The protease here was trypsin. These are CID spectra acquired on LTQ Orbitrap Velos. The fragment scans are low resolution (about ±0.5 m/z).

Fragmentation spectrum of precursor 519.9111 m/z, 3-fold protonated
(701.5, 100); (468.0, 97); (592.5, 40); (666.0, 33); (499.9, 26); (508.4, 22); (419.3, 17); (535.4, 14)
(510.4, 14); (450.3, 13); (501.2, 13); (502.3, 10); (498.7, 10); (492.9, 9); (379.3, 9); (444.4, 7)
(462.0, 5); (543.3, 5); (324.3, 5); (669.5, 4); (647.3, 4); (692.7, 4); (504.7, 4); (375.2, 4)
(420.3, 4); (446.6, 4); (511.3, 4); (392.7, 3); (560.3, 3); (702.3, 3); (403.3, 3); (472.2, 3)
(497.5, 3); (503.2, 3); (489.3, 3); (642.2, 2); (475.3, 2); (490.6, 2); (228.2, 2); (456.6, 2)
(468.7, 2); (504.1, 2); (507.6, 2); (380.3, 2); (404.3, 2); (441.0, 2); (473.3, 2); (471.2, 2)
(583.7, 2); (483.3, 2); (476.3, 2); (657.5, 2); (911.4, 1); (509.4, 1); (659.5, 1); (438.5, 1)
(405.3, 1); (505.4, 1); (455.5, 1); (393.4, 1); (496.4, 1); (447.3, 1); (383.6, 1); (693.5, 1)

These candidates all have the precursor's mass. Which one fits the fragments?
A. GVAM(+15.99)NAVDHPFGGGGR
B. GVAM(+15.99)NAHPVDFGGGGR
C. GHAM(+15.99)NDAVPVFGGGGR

A, that is, GVAM(+15.99)NAVDHPFGGGGR. Matched fragment ions of the b and y series: 19 for A, 13 for B and 5 for C.

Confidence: high, 99%
Identified fragments: y5 (403.3) | y7 (647.3) | y8²⁺ (392.7) | y9²⁺ (450.3) | y10²⁺ (499.9) | y11²⁺ (535.4) | y12²⁺ (592.5) | y13²⁺ (666.0) | y14²⁺ (701.5) | y14³⁺ (468.0) | y15³⁺ (501.2) | b3 (228.2) | b4 (375.2) | b5 (489.3) | b6 (560.3) | b10²⁺ (504.7) | b5-NH3 (472.2) | b6-NH3 (543.3)